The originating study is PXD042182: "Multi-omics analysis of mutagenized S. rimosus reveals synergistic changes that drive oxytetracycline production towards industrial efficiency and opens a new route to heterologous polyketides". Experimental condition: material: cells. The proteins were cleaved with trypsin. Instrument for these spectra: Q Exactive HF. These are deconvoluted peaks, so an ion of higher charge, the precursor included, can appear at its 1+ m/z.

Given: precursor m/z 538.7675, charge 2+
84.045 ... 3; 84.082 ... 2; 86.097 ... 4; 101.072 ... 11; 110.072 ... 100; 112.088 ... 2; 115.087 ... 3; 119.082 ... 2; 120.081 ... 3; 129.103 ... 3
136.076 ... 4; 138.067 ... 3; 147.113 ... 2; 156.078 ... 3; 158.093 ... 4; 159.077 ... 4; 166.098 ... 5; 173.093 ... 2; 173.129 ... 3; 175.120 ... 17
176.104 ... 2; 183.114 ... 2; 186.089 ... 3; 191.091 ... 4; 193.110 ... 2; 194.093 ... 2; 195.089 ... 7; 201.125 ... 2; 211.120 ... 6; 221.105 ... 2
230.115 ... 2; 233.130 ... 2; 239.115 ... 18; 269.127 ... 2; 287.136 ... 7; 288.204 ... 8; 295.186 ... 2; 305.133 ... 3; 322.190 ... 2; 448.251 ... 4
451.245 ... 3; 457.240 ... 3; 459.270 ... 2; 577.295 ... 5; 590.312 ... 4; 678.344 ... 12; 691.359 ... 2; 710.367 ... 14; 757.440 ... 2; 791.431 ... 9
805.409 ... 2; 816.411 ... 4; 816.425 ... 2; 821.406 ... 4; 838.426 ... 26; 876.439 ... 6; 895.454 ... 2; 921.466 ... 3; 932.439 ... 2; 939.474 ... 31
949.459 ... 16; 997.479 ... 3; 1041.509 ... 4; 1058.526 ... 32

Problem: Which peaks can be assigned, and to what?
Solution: 175.120 -> y_1, 322.190 -> y_2, 710.367 -> y_6, 838.426 -> y_7, 939.474 -> y_8, 239.115 -> b_2, 158.093 -> y_1-NH3, 821.406 -> y_7-NH3, 921.466 -> y_8-H2O, 221.105 -> b_2-H2O, 211.120 -> a_2, 159.077 -> GT internal, 186.089 -> QG internal, 230.115 -> TQ internal, 269.127 -> TQG-H2O internal, 287.136 -> TQG internal, 84.045 -> Q-NH3 immonium, 101.072 -> Q immonium, 110.072 -> H immonium, 112.088 -> R-NH3 immonium, 120.081 -> F immonium

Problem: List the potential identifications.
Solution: HTQGTMVFR (prob. 99%)

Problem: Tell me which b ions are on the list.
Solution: b2.

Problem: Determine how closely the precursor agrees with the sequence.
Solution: Against the calculated m/z of 538.7689, the error is -2.6 ppm.

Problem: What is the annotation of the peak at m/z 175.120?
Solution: The peak at m/z 175.120 belongs to y_1, i.e. the last residue (R), charge 1+.